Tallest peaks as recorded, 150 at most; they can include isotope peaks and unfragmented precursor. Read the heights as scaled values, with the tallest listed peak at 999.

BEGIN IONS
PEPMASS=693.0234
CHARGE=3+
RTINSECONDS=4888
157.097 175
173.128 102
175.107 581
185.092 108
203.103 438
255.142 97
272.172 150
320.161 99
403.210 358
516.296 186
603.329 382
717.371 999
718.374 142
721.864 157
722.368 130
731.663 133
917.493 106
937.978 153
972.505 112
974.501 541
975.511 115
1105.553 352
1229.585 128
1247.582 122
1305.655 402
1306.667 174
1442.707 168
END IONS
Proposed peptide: TTGYVIHSLMGSINSIMPR (99%)
Mods: none
Formula: C90H149N25O27S2
Share of listed intensity explained: 92%
Bonds covered: 11 of 18
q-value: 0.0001
Protein match: Very-long-chain 3-oxoacyl-CoA reductase (Hsd17b12, O70503)
Species: Mus musculus
Observed mass: 2076.048 Da
Identified fragments:
175.107: a(2)
185.092: b(2)-H2O
203.103: b(2)
255.142: y(2)-NH3
272.172: y(2)
320.161: int GYV
403.210: y(3)
516.296: y(4)
603.329: y(5)
717.371: y(6)
718.374: y(6) iso1
721.864: y(13)^2
722.368: y(13)^2 iso1
917.493: y(8)
937.978: y(17)^2
972.505: b(9)
974.501: y(9)
975.511: y(9) iso1
1105.553: y(10)
1229.585: b(12)-H2O
1305.655: y(12)
1306.667: y(12) iso1
1442.707: y(13)

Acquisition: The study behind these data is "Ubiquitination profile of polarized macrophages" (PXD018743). Sample source (organism): Mus musculus. Sample details: material: macrophages; treatment: vehicle (PBS); extract: K-ε-GG ubiquitin remnant peptide enrichment. Protease: trypsin. The peptide ions were fragmented by HCD; the mass spectrometer was Q Exactive.